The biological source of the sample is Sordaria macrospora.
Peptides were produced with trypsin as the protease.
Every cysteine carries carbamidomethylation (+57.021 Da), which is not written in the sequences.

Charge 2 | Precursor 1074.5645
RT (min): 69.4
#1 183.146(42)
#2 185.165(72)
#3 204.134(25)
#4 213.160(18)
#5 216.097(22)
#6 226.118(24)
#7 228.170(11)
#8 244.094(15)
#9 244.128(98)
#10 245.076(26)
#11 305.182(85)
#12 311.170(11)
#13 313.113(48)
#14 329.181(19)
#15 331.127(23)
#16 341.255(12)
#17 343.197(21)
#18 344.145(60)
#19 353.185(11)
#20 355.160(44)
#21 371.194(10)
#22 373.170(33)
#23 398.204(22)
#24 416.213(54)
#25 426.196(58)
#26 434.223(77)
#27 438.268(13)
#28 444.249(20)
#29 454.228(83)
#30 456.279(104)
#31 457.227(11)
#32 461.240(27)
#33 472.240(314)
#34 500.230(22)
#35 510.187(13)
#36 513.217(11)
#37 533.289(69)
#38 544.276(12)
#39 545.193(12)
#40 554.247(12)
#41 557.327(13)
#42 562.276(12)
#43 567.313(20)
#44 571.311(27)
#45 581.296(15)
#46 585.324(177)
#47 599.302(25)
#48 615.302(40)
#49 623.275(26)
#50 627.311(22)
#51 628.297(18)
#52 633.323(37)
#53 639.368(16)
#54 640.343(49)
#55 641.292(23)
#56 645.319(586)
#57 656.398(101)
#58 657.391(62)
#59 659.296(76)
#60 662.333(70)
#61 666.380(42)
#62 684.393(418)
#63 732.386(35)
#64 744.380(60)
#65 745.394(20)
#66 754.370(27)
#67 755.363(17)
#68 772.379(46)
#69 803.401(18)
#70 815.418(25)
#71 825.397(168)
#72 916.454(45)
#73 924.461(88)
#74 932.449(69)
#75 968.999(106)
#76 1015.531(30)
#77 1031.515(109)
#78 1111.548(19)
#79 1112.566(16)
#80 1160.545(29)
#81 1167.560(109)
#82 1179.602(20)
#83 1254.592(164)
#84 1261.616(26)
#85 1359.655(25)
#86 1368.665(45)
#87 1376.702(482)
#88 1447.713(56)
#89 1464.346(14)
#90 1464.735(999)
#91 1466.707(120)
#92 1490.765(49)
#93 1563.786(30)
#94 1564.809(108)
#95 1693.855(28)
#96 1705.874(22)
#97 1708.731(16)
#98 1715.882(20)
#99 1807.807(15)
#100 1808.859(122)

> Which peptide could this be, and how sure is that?
LVKDEVPISGWVYEVETGK
Match probability: 0.99

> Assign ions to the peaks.
a2 (185.165) | y2 (204.134) | b2 (213.160) | int VK (228.170) | int KD (244.128) | int DE (245.076) | y3 (305.182) | b3 (341.255) | int VKD (343.197) | int DEV (344.145) | int KDE-H2O (355.160) | int KDE (373.170) | y4-H2O (416.213) | y4 (434.223) | b4-H2O (438.268) | b4 (456.279) | int VKDE (472.240) | y5 (533.289) | a5 (557.327) | b5-H2O (567.313) | b5 (585.324) | int PISGWV (640.343) | a6 (656.398) | y6 (662.333) | b6-H2O (666.380) | b6 (684.393) | y7 (825.397) | y8 (924.461) | y10 (1167.560) | y11 (1254.592) | y13-NH3 (1447.713) | y13 (1464.735) | y14 (1563.786)
Likely co-fragmented peptide: DGASLSQIPTYVTAVPNGTEK (2+), giving b3 (244.094) | y6 (645.319) | b7 (659.296) | b8 (772.379) | y8 (815.418) | y13 (1376.702)